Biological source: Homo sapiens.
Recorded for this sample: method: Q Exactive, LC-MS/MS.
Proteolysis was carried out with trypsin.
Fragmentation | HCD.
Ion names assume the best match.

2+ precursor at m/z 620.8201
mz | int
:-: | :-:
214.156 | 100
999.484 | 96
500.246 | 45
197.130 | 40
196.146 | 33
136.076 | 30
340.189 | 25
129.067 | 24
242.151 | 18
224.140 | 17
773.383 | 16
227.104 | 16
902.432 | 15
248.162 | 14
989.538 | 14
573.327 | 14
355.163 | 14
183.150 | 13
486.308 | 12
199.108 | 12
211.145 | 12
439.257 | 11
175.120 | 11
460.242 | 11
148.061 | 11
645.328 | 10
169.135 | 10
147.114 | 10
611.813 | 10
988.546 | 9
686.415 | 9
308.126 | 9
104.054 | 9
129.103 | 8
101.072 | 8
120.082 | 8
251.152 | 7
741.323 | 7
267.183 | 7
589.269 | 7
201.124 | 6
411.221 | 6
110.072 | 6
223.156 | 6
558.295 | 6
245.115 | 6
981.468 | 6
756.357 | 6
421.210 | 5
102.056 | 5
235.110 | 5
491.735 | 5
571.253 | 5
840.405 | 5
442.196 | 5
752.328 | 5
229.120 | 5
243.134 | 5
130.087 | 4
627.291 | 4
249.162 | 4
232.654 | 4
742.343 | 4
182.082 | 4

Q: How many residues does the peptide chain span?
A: Length: 10 residues.

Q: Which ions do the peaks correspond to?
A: y1 at 147.114, y2 at 248.162, y4 at 558.295, y5 at 645.328, y6 at 773.383, y7 at 902.432, y8 at 999.484, y8(2+) at 500.246, b2 at 242.151, y1-18 at 129.103, y1-17 at 130.087, y6-17 at 756.357, y8-18 at 981.468, y8-17(2+) at 491.735, b2-18 at 224.140, a1 at 101.072, a2 at 214.156, precursor-18(2+) at 611.813, internal IP-28 at 183.150, internal PE-28 at 199.108, internal IP at 211.145, internal PE at 227.104, internal SF at 235.110, internal IPE at 340.189, internal PEQ at 355.163, internal PEQS at 442.196, internal PEQSF at 589.269, internal PEQSFY at 752.328, imm. E at 102.056, imm. F at 120.082, imm. Y at 136.076

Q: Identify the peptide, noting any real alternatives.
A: QIPEQSFYTK
Certainty: secure, 99%

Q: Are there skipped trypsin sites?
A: No missed sites.

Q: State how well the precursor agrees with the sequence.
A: Computed m/z 620.8141, giving +9.7 ppm error.